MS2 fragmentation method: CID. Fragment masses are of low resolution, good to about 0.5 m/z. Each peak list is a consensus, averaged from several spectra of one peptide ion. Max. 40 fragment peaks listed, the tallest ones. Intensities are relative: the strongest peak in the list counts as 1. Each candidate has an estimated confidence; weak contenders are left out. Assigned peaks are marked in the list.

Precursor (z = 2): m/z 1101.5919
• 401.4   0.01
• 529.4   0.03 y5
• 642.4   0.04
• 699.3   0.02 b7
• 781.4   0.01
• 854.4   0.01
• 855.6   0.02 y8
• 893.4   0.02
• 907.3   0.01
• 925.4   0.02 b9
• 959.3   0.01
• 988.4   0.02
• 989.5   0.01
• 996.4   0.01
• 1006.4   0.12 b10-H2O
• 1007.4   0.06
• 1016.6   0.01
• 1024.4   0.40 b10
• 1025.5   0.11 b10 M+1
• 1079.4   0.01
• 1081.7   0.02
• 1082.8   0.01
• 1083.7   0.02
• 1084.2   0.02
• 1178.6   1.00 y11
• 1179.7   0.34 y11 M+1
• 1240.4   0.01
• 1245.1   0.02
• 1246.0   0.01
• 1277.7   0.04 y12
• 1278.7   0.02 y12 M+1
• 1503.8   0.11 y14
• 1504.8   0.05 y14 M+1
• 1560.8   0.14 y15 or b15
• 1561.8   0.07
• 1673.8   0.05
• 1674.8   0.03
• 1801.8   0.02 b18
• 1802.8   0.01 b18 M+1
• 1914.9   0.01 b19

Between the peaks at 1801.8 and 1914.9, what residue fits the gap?
The spacing of 113.1 matches leucine or isoleucine (L/I), whose residue mass is 113.1.

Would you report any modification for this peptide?
Negative.

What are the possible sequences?
AVDQDLGPEVPPENVLGALLR [0.99]

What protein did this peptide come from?
ProSAAS (Pcsk1n, Q9QXU9), residues 221 to 241.

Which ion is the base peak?
The ion y11 accounts for m/z 1178.6: the last 11 residues (PPENVLGALLR), charge 1+.

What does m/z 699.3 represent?
For m/z 699.3, the assignment is b7: the first 7 residues (AVDQDLG), charge 1+.